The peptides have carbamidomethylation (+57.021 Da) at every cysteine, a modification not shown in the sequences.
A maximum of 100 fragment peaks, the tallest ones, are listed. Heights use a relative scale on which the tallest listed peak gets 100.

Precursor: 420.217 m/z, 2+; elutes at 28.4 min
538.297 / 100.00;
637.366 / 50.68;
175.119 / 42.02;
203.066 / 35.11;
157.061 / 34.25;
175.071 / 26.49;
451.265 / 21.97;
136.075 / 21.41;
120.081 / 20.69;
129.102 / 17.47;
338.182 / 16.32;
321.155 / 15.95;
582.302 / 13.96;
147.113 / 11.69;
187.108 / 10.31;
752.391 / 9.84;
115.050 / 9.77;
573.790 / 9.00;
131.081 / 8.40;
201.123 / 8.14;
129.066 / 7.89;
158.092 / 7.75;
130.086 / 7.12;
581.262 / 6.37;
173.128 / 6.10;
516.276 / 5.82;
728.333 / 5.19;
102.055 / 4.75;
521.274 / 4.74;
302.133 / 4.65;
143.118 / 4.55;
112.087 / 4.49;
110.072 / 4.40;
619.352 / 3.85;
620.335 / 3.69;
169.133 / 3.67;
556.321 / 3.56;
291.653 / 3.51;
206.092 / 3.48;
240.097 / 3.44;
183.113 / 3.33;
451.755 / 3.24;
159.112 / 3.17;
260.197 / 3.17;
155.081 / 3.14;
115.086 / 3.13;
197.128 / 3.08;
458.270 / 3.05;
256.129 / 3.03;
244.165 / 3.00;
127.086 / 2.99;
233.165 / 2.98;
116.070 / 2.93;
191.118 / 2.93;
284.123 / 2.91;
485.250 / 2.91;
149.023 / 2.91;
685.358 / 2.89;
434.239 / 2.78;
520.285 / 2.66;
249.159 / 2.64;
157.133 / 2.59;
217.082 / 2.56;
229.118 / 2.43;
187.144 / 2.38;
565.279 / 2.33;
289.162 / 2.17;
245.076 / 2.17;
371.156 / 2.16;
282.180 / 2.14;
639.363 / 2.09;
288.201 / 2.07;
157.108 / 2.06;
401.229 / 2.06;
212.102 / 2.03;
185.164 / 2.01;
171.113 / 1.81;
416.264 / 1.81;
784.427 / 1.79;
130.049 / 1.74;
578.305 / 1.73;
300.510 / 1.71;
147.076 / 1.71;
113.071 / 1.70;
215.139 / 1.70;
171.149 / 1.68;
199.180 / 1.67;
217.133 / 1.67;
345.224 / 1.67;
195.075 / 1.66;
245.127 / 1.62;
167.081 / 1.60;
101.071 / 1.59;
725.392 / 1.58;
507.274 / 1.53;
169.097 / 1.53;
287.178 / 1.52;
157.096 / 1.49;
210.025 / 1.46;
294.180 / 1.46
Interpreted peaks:
175.119	y1
338.182	y2
451.265	y3
538.297	y4
637.366	y5
752.391	y6
203.066	b2
302.133	b3
157.108	y1-18
158.092	y1-17
321.155	y2-17
434.239	y3-17
520.285	y4-18
521.274	y4-17
619.352	y5-18
620.335	y5-17
284.123	b3-18
371.156	b4-18
175.071	a2
159.112	VS-28 internal
169.097	VS-18 internal
173.128	SL-28 internal
183.113	SL-18 internal
187.108	VS internal
201.123	SL internal
112.087	Imm-R-17
136.075	Imm-Y
Top candidate: SDVSLYR
Assignment confidence: 0.99
PTMs: none
Chemical formula: C36H58N10O13
Theoretical neutral mass: 838.4185 Da
Explained intensity: 58%
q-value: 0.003
Protein: Collagen alpha-1(XII) chain (COL12A1, Q99715)
Protein positions: 1680-1686
Termini: one end was not made by the enzyme

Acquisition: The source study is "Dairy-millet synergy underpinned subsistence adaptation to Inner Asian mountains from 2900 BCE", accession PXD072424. Source species: Homo sapiens. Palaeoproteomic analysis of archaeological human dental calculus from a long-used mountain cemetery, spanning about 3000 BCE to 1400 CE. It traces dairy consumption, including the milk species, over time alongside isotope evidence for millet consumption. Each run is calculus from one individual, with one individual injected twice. Protein cleavage by trypsin. Which instrument? Q Exactive HF.